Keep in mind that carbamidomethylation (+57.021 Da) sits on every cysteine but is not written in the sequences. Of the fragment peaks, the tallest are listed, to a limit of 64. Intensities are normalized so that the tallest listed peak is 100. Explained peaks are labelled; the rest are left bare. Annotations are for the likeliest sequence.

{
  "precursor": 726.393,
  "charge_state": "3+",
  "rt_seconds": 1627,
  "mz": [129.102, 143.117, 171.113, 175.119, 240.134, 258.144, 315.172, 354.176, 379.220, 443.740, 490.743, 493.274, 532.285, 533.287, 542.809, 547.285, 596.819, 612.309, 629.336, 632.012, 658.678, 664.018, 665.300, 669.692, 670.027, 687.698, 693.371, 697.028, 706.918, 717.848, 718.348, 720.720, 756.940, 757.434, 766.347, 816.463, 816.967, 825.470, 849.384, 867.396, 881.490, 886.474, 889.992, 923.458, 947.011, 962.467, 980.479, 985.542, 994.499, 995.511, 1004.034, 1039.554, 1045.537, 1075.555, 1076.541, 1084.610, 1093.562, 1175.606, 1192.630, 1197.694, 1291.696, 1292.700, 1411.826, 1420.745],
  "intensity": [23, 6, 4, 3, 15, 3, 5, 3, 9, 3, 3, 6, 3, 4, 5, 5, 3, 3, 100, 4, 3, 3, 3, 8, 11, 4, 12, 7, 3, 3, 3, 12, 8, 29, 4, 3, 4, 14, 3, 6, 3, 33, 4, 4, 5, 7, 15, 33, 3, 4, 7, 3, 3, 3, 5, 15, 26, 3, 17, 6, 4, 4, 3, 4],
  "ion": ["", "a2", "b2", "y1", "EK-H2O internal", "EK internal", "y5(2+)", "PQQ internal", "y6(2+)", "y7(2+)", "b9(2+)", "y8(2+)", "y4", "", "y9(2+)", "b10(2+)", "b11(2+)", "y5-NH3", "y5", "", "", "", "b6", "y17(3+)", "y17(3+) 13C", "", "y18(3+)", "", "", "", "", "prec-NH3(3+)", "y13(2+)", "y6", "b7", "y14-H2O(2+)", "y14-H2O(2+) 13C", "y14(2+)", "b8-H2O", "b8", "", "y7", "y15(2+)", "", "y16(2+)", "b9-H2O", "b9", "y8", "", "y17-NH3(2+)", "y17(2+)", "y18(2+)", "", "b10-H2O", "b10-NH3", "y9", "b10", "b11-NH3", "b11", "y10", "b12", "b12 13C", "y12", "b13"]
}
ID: VANNEHTTLLVVEKPQQTR
Confidence: near certain
Close rivals: n/a
Formula: C93H157N29O31; Matched intensity: 88%; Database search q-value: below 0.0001

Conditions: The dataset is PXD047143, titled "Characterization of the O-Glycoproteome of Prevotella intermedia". Biological source: Prevotella intermedia ATCC 25611 = DSM 20706. Recorded for this sample: strain: ATCC 25611. Protein digestion was performed with trypsin. Spectra from Orbitrap Fusion Lumos.